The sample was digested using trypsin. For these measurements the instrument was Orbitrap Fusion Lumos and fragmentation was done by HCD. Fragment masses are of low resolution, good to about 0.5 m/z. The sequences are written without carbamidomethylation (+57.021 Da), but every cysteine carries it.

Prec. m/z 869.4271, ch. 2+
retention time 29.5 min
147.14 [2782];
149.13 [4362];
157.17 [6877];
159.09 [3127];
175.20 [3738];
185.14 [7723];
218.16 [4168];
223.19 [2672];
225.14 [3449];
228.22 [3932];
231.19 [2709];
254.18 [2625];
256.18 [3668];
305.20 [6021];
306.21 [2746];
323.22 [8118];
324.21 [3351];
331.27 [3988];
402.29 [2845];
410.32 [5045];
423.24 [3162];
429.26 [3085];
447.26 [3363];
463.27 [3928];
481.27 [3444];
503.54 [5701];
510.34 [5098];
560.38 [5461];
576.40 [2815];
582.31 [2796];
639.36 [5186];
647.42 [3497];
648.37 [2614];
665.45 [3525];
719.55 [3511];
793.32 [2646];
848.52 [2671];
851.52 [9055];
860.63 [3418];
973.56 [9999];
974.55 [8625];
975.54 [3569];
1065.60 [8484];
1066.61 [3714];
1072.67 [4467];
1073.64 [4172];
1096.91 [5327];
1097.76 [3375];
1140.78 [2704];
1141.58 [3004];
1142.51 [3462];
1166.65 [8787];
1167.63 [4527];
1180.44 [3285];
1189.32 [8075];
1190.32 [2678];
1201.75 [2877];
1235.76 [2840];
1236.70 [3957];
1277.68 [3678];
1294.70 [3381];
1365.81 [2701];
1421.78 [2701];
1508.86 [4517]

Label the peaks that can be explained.
y1 = 147.14, y2 = 218.16, y3 = 331.27, y4 = 402.29, y5 = 503.54, y7 = 719.55, y8 = 848.52, y10 = 1065.60, y11 = 1166.65, y12 = 1294.70, y13 = 1365.81, b2 = 185.14, b12 = 1235.76, b3-H2O = 254.18, a2 = 157.17, parent-H2O²⁺ = 860.63, y10 13C = 1066.61, y11 13C = 1167.63

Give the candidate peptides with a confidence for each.
AISTAQTGCESETAIAK (99%)

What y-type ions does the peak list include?
y1, y2, y3, y4, y5, y7, y8, y10, y11, y12 and y13.

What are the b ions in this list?
b2 and b12.

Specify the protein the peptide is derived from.
Uncharacterized protein (Tb11.02.5660, Q384P0), residues 46 to 62.

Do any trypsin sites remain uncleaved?
No, none.